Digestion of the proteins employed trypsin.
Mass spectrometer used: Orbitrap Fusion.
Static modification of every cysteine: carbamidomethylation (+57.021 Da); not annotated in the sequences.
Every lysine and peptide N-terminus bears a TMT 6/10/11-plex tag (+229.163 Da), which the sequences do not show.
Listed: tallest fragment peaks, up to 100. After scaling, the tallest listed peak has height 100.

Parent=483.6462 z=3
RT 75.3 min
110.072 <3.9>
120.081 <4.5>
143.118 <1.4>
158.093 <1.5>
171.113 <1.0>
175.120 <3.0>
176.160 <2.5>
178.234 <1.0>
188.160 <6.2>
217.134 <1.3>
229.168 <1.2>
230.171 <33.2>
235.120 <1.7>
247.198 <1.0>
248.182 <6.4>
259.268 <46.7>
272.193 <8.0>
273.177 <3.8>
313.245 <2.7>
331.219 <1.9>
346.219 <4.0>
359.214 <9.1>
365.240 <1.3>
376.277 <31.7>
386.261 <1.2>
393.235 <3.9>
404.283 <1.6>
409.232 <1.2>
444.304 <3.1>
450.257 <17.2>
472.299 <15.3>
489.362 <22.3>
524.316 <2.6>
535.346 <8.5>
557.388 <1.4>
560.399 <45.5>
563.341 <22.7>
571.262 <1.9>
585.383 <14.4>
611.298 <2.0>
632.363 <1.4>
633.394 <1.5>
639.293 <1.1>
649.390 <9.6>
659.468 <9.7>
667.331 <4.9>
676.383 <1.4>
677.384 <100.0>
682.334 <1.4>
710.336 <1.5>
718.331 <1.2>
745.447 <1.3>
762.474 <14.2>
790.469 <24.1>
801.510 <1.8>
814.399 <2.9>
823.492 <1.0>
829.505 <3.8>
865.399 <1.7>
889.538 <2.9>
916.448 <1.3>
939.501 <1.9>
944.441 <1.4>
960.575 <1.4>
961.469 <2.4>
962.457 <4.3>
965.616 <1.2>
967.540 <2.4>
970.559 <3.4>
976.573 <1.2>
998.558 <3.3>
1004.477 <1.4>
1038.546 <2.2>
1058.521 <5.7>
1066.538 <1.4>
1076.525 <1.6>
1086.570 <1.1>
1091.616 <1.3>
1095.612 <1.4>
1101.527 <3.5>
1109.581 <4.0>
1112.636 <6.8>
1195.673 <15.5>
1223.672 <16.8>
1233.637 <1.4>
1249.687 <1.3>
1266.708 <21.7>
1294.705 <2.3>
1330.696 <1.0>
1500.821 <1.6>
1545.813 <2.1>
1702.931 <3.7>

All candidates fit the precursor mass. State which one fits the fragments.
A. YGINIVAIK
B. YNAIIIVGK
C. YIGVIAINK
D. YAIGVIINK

It's A: YGINIVAIK.

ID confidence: secure, 99%
Peak identities:
GI-28 internal	143.118
GI internal	171.113
intact tag	230.171
y3-17^2+	272.193
a1	365.240
y1	376.277
b1	393.235
b2	450.257
y2	489.362
a3	535.346
y3	560.399
b3	563.341
a4	649.390
y4	659.468
b4	677.384
a5	762.474
b5	790.469
b6	889.538
b7	960.575